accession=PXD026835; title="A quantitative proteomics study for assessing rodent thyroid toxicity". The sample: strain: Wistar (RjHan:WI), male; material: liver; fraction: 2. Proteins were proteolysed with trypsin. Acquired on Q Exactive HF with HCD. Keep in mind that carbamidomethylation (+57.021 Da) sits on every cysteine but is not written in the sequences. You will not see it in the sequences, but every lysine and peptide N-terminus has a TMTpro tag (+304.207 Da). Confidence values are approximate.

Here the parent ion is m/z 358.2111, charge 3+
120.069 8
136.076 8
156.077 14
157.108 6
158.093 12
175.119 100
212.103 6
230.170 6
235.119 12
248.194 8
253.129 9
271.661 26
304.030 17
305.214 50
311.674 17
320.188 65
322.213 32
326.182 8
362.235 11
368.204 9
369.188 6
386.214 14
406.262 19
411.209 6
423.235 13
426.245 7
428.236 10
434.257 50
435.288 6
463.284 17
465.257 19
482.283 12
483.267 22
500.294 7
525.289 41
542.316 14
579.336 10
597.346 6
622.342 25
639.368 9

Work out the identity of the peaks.
- y1+, 175.119
- y4+, 386.214
- y5+, 483.267
- y6+, 639.368
- y6++, 320.188
- b1+, 434.257
- y1-H2O+, 157.108
- y1-NH3+, 158.093
- y4-H2O+, 368.204
- y4-NH3+, 369.188
- y6-NH3+, 622.342
- y6-NH3++, 311.674
- a1+, 406.262
- GPG internal, 212.103
- whole tag, 305.214

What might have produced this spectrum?
ERPGPGR (probable)

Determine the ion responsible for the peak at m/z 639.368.
m/z 639.368 is due to y6+, that is, the last 6 residues (RPGPGR), charge 1+.

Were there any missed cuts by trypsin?
Zero missed sites.